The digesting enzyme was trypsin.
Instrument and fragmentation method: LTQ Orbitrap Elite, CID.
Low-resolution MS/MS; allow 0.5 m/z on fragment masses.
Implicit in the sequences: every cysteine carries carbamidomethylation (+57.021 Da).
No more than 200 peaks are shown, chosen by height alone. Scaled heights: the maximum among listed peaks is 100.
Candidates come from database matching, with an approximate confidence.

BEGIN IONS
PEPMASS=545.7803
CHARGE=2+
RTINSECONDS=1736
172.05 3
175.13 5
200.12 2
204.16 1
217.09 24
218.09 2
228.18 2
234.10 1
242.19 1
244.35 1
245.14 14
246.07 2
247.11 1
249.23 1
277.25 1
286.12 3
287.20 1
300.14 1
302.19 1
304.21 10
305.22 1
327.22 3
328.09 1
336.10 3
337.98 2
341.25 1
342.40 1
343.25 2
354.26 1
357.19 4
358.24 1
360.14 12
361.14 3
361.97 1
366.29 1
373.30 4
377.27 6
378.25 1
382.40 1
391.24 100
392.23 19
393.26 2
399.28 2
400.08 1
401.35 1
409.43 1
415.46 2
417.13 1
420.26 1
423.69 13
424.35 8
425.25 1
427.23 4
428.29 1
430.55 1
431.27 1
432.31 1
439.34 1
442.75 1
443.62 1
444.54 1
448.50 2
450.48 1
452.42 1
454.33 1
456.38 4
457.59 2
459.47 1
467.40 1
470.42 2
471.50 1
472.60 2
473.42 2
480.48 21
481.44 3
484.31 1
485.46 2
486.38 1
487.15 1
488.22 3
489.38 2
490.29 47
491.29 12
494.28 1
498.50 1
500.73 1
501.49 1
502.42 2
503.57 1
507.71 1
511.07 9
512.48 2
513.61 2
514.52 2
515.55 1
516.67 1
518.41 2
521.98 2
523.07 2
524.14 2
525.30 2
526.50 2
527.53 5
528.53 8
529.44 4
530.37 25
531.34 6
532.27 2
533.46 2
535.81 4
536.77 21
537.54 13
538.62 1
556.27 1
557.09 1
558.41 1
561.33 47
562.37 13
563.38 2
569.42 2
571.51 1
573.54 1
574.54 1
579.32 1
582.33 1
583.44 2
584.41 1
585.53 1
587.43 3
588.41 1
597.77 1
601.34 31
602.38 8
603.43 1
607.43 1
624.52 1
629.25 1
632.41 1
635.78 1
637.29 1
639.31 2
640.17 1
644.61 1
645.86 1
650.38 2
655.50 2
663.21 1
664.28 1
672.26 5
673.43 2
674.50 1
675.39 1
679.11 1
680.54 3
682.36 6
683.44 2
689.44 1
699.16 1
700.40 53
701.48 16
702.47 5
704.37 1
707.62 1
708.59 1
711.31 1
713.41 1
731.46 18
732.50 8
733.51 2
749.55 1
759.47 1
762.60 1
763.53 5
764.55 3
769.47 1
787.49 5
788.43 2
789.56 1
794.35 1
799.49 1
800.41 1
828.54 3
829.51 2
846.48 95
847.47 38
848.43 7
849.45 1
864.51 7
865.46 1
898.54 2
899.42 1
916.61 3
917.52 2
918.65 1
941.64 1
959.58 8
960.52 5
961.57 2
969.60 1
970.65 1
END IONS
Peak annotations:
- 175.13: y1
- 304.21: y2
- 391.24: y3
- 490.29: y4
- 561.33: y5
- 731.46: y6
- 846.48: y7
- 423.69: y7²⁺
- 959.58: y8
- 480.48: y8²⁺
- 245.14: b2
- 360.14: b3
- 530.37: b4
- 601.34: b5
- 700.40: b6
- 787.49: b7
- 916.61: b8
- 373.30: y3-H2O
- 828.54: y7-H2O
- 682.36: b6-H2O
- 217.09: a2
- 536.77: precursor-H2O²⁺
- 361.14: b3 13C
- 392.23: y3 13C
- 491.29: y4 13C
- 531.34: b4 13C
- 562.37: y5 13C
- 602.38: b5 13C
- 701.48: b6 13C
- 732.50: y6 13C
- 788.43: b7 13C
- 829.51: y7-H2O 13C
- 847.47: y7 13C
- 917.52: b8 13C
- 960.52: y8 13C
Proposed peptide: MLDK(ac)AVSER (prob. 99%)
Modifications: acetylation on K4
Molecular formula: C45H79N13O16S
Monoisotopic mass: 1089.5488 Da
Error: -2.6 ppm
Explained intensity: 70%
Bonds covered: 8 of 8
From protein: Histone acetyltransferase p300 (EP300, Q09472)
Species: Homo sapiens
Measured neutral mass: 1089.546 Da